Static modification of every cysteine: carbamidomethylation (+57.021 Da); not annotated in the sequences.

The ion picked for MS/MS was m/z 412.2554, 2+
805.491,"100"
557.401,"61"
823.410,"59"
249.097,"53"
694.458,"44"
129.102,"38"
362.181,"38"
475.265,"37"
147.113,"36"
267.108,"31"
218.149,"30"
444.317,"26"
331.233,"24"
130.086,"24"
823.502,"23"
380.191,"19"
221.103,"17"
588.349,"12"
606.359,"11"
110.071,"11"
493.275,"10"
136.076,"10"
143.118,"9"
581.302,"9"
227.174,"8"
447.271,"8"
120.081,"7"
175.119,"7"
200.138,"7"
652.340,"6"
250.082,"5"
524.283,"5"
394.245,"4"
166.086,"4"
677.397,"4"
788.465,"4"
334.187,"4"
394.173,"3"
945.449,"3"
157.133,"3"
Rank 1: EHLLLAK
Probability correct: 99%
PTMs: none; Elemental formula: C38H66N10O10; Theoretical neutral mass: 822.4963 Da; Mass error: -0.1 ppm; Explained intensity: 67%; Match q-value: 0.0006; Taxon: Mus musculus; Neutral mass: 822.496 Da
Ion assignments: 147.113 (y1+); 218.149 (y2+); 331.233 (y3+); 444.317 (y4+); 557.401 (y5+); 694.458 (y6+); 267.108 (b2+); 380.191 (b3+); 493.275 (b4+); 606.359 (b5+); 677.397 (b6+); 129.102 (y1-H2O+); 130.086 (y1-NH3+); 200.138 (y2-H2O+); 249.097 (b2-H2O+); 362.181 (b3-H2O+); 475.265 (b4-H2O+); 588.349 (b5-H2O+); 823.502 (parent+); 227.174 (internal LL); 110.071 (immonium H)

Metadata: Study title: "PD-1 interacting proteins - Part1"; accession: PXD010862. This sample is of Mus musculus origin. The sample: material: CD4+ effector T cells; extract: Strep-Tactin affinity purification of PD-1 complexes. Cleaved with trypsin. Instrument for these spectra: Orbitrap Fusion Lumos. The software merged each recognised isotope cluster into one peak at charge 1.